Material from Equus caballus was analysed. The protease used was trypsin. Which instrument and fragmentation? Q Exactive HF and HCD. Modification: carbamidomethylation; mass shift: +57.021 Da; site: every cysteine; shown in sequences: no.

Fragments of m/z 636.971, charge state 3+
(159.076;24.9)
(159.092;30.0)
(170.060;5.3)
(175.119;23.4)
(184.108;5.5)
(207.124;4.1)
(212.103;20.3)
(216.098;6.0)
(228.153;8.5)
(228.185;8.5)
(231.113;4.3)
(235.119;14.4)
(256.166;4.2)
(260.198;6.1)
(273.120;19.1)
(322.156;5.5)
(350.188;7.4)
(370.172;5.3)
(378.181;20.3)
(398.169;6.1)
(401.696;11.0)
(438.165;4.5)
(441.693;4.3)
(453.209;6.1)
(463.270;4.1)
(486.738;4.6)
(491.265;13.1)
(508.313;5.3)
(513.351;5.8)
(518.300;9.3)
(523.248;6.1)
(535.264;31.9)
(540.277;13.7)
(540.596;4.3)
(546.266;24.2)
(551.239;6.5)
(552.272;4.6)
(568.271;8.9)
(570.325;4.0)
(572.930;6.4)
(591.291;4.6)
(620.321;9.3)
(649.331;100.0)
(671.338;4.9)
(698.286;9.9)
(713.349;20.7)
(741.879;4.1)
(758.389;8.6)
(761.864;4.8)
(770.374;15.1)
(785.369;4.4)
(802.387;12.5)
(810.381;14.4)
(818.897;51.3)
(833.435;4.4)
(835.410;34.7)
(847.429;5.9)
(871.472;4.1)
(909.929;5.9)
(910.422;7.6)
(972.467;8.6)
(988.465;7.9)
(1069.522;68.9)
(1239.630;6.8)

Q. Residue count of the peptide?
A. It contains 17 residues.

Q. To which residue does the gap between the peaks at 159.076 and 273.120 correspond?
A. The difference is 114.044, which corresponds to asparagine (N), residue mass 114.043.

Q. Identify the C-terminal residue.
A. Arginine (R)

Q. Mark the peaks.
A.
mz,ion
175.119,y1 +R
453.209,y3 +YD
649.331,y5 +PV
835.410,y6 +W
972.467,y7 +H
486.738,y7^2
1069.522,y8 +P
535.264,y8^2
1239.630,y10 +GL
620.321,y10^2
713.349,y12^2 +GE
770.374,y13^2 +N
818.897,y14^2 +P
546.266,y14^3
159.076,b2 +TG
273.120,b3 +N
370.172,b4 +P
810.381,b15^2
761.864,y13-NH3^2
184.108,int NP-CO
207.124,int PH-CO
212.103,int NP
235.119,int PH
398.169,int PNGE
568.271,int PNGEGL
159.092,Imm-W

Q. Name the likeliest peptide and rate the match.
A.
#1 TGNPNGEGLPHWPVYDR [firm]